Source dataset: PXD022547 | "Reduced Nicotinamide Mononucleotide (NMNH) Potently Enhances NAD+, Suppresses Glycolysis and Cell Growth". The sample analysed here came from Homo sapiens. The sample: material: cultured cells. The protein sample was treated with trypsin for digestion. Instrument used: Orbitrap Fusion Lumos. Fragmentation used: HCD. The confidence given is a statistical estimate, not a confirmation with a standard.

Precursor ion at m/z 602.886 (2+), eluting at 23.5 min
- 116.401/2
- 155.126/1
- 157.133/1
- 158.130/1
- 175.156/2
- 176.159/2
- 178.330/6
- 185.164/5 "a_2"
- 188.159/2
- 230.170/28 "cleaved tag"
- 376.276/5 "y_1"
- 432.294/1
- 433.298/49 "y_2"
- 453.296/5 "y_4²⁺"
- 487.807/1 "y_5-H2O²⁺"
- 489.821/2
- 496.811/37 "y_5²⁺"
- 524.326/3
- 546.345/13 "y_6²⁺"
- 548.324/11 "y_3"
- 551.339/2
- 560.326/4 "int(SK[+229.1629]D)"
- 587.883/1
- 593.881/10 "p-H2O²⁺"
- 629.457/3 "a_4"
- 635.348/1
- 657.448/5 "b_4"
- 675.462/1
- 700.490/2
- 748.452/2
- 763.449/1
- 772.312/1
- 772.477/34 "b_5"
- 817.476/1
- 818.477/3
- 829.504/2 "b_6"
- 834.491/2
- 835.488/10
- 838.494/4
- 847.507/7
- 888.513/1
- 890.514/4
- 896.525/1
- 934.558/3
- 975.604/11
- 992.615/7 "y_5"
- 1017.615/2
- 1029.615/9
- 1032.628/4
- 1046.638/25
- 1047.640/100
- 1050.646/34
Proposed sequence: LVSK[+229.1629]DGK[+229.1629] 99%
Formula: C48[13C]8H99N11[15N]2O15
Calculated mass: 1203.7593 Da
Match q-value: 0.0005
Source protein: Nucleolin (NCL, P19338)
Position in protein: 421-427
Organism: Homo sapiens
Precursor neutral mass: 1203.757 Da